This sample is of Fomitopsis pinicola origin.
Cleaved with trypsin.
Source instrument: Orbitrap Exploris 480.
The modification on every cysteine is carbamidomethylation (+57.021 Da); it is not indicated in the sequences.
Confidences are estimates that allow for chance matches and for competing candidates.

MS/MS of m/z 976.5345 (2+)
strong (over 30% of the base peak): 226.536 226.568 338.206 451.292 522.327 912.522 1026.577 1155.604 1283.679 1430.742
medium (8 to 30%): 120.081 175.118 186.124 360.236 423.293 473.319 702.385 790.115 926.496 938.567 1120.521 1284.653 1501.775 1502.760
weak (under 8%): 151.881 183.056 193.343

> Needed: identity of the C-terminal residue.
It is arginine (R).

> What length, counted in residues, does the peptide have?
Residue count: 17.

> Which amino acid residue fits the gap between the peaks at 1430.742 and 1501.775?
A gap of 71.033 fits alanine (A), residue mass 71.037.

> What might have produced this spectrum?
(pyro)-QIILAFQENPINDLGKR
ID confidence: 99%
Next best: nothing close

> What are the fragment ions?
imm(F) (120.081), y1+ (175.118), int(GK) (186.124), b3+ (338.206), y3+ (360.236), a4+ (423.293), b4+ (451.292), y4+ (473.319), b5+ (522.327), y6+ (702.385), y8+ (912.522), b8+ (926.496), y9+ (1026.577), y10+ (1155.604), y11+ (1283.679), y12+ (1430.742), y13+ (1501.775)

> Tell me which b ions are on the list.
b3, b4, b5 and b8.

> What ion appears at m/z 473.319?
mz=473.319; ion=y4+; description=the last 4 residues (LGKR), charge 1+